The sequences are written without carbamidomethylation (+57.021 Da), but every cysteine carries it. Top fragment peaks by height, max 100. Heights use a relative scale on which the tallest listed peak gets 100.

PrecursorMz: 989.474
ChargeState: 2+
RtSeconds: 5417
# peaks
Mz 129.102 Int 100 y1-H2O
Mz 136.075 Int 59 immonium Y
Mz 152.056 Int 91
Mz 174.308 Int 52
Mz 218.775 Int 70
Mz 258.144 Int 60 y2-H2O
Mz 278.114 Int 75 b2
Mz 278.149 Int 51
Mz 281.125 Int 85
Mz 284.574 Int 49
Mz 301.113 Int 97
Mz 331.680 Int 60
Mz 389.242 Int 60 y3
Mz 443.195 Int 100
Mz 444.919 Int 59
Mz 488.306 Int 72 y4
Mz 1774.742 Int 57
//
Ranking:
1. YNPSNGGPADTDLTSVIEK, about even

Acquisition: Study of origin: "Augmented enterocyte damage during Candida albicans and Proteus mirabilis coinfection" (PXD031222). The study covers Candida albicans and Proteus mirabilis HI4320. Sample details: strain: HI4320; medium: KBM cell culture medium; treatment: none (unconditioned medium); time: 5 h. Protease: trypsin. MS instrument: Q Exactive HF.